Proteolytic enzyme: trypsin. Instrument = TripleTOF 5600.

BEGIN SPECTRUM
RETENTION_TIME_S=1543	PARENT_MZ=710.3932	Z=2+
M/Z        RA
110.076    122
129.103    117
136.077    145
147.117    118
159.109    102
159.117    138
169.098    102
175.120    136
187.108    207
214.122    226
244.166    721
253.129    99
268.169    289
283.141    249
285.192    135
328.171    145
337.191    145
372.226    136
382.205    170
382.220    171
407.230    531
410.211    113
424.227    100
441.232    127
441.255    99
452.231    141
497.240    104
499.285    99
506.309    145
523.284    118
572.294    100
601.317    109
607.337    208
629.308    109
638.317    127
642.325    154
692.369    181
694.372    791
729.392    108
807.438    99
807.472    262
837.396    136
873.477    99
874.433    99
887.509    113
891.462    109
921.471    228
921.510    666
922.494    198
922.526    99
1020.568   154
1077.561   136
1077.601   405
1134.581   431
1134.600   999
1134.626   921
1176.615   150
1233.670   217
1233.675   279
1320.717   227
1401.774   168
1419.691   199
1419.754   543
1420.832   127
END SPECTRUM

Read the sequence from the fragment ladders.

Since the precursor at m/z 710.3932 has charge 2+, its neutral mass is 1418.772 Da.

The y series is read from the C-terminus and starts from water plus a proton (19.018):
y2 244.166: +225.148 = a gap, perhaps K + P
y3 407.230: +163.064 = Y
y5 607.337: +200.107 = a gap, perhaps L/I + S, or T + V
y6 694.372: +87.035 = S
y7 807.472: +113.100 = L/I
y8 921.510: +114.038 = N
y9 1020.568: +99.058 = V
y10 1077.601: +57.033 = G
y11 1134.626: +57.025 = G
y12 1233.675: +99.049 = V
y13 1320.717: +87.042 = S
Delta (MH+ - last y): 99.06 = V

From a start of one proton (1.007), the b ions read from the N-terminal end:
b2 187.108: +186.101 = a gap, perhaps S + V
b 499.285: +312.177 = residues not identified by this step
b 1176.615: +677.330 = residues not identified by this step
(MH+ - H2O) less the final b ion: 225.15 = a gap, perhaps K + P

Sequence with mass gaps: VSVGGVNLS{200.107}Y{225.148}. Mass does not tell L from I, so L stands for either.

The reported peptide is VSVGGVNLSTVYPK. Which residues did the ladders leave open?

200.107 = TV (calculated 200.116)
225.148 = PK (calculated 225.148)
Its calculated mass is 1418.777 Da, and the precursor gives 1418.772.

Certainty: confident, 99%
Interpreted peaks:
129.103	y1-18
136.077	imm Y
169.098	b2-18
187.108	b2
244.166	y2
268.169	b3-18
382.205	b5-18
407.230	y3
499.285	b6
607.337	y5
694.372	y6
807.472	y7
921.510	y8
1020.568	y9
1077.601	y10
1134.626	y11
1176.615	b12
1233.675	y12
1320.717	y13